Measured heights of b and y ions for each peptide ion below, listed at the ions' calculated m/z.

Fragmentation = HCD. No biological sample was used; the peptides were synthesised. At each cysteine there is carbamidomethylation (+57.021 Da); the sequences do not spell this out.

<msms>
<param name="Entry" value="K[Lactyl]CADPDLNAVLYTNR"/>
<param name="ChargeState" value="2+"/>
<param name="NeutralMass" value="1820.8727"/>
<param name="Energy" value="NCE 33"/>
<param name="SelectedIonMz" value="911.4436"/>
<MZ>175.119 361.154 390.210 553.273 666.357 716.842 765.425 836.462 950.505 1063.589 1178.616 1275.669 1390.696 1461.733</MZ>
<ab>29 4 9 17 21 21 8 11 18 23 8 100 17 24</ab>
<annotation>"y1+" "b2+" "y3+" "y4+" "y5+" "b12++" "y6+" "y7+" "y8+" "y9+" "y10+" "y11+" "y12+" "y13+"</annotation>
</msms>

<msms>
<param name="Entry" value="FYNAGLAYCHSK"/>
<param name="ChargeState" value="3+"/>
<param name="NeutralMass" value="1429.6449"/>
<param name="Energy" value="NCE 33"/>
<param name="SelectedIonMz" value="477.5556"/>
<MZ>147.113 234.145 311.139 371.204 383.171 425.182 439.713 468.224 503.742 531.234 694.298 765.335 878.419 935.440 1006.477</MZ>
<ab>69 31 16 39 18 11 12 9 12 45 81 100 20 62 18</ab>
<annotation>"y1+" "y2+" "b2+" "y3+" "y6++" "b3+" "y7++" "y8++" "y9++" "y4+" "y5+" "y6+" "y7+" "y8+" "y9+"</annotation>
</msms>

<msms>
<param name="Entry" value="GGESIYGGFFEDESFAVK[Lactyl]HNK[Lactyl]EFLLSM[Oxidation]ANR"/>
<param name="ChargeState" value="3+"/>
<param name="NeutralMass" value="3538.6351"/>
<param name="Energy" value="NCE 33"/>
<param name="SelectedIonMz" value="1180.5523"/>
<MZ>115.050 175.119 244.093 331.125 594.266 707.350 774.385 874.443 959.496 967.503 1198.581 1296.662 1336.637 1410.705 1467.192 1517.211 1547.763 1548.724 1747.880</MZ>
<ab>16 100 22 66 30 26 24 22 21 20 20 17 19 25 41 52 39 32 26</ab>
<annotation>"b2+" "y1+" "b3+" "b4+" "y5+" "y6+" "y12++" "y13++" "y15++" "y8+" "y19++" "y10+" "y21++" "y11+" "y24++" "b26++" "y12+" "y25++" "y13+"</annotation>
</msms>

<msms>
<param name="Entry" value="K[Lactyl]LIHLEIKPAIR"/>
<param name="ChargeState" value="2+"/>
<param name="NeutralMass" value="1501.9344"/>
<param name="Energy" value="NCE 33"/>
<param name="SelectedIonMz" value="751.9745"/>
<MZ>175.119 288.203 314.207 427.292 456.293 470.303 538.832 564.350 584.388 595.374 651.916 677.434 697.472 806.477 826.515 919.561 939.599 1047.656 1076.657 1189.742 1328.830</MZ>
<ab>36 4 45 30 47 7 79 39 33 32 13 27 39 22 92 16 100 5 74 31 4</ab>
<annotation>"y1+" "y2+" "b2+" "b3+" "y4+" "y8++" "y9++" "b4+" "y5+" "y10++" "y11++" "b5+" "y6+" "b6+" "y7+" "b7+" "y8+" "b8+" "y9+" "y10+" "b11+"</annotation>
</msms>

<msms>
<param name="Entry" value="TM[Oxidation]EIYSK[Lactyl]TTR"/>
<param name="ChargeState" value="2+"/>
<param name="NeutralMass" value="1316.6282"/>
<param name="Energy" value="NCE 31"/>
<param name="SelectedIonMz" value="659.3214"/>
<MZ>175.119 249.090 276.167 377.214 378.133 414.217 491.217 521.742 535.280 577.330 608.798 664.362 827.426 940.510 1069.552</MZ>
<ab>48 93 3 9 83 7 15 4 1 17 10 60 100 34 68</ab>
<annotation>"y1+" "b2+" "y2+" "y3+" "b3+" "y6++" "b4+" "b8++" "y8++" "y4+" "y9++" "y5+" "y6+" "y7+" "y8+"</annotation>
</msms>

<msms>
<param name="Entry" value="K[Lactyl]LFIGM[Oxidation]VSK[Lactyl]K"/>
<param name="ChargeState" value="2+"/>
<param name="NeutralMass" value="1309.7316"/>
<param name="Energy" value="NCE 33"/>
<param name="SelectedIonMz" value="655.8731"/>
<MZ>147.113 314.207 347.229 369.197 434.261 461.276 533.329 680.365 737.386 850.470 997.539 1110.623</MZ>
<ab>42 81 29 16 44 87 23 9 75 61 100 19</ab>
<annotation>"y1+" "b2+" "y2+" "y6++" "y3+" "b3+" "y4+" "y5+" "y6+" "y7+" "y8+" "y9+"</annotation>
</msms>

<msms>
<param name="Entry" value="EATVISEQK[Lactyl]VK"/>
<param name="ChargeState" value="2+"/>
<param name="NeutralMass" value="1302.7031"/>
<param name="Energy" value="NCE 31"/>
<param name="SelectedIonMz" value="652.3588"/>
<MZ>147.113 201.087 246.181 302.135 401.203 446.297 452.261 529.772 574.356 703.398 790.430 903.515 1002.583 1058.536 1103.631 1157.605 1174.668</MZ>
<ab>43 25 2 28 13 9 5 1 10 23 100 89 18 3 14 1 1</ab>
<annotation>"y1+" "b2+" "y2+" "b3+" "b4+" "y3+" "y7++" "b9++" "y4+" "y5+" "y6+" "y7+" "y8+" "b9+" "y9+" "b10+" "y10+"</annotation>
</msms>

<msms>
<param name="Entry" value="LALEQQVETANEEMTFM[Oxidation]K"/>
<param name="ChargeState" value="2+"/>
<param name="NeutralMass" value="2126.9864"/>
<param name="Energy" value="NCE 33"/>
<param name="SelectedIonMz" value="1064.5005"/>
<MZ>147.113 185.128 294.148 298.213 427.255 441.217 542.264 555.314 673.305 931.390 1045.433 1217.518 1346.560 1445.629</MZ>
<ab>41 100 53 40 40 58 45 37 60 30 39 52 75 90</ab>
<annotation>"y1+" "b2+" "y2+" "b3+" "b4+" "y3+" "y4+" "b5+" "y5+" "y7+" "y8+" "y10+" "y11+" "y12+"</annotation>
</msms>

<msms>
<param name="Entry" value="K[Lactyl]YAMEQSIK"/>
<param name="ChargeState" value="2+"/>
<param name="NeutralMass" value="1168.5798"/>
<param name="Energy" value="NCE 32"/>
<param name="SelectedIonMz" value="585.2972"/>
<MZ>147.113 260.197 347.229 348.157 364.187 368.189 412.186 435.224 455.702 475.287 566.264 604.330 695.307 735.371 806.408 823.365 910.398 969.471 1023.482</MZ>
<ab>19 3 15 2 26 1 1 34 1 8 2 18 2 35 100 1 1 43 1</ab>
<annotation>"y1+" "y2+" "y3+" "b5++" "b2+" "y6++" "b6++" "b3+" "b7++" "y4+" "b4+" "y5+" "b5+" "y6+" "y7+" "b6+" "b7+" "y8+" "b8+"</annotation>
</msms>

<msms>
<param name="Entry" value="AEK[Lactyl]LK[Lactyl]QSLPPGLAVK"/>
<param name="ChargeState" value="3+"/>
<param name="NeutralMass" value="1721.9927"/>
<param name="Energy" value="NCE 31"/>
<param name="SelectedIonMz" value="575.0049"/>
<MZ>147.113 159.113 201.087 244.166 246.181 341.218 357.705 401.203 421.735 430.302 465.251 487.324 514.287 584.377 661.906 681.429 714.403 794.513 826.485 842.462 881.545 929.494 1009.604</MZ>
<ab>36 2 10 2 1 40 6 34 3 2 9 3 22 19 1 100 15 7 1 4 5 3 1</ab>
<annotation>"y1+" "y3++" "b2+" "y5++" "y2+" "y7++" "b5++" "b3+" "b6++" "y4+" "b7++" "y5+" "b4+" "y6+" "y12++" "y7+" "b5+" "y8+" "y14++" "b6+" "y9+" "b7+" "y10+"</annotation>
</msms>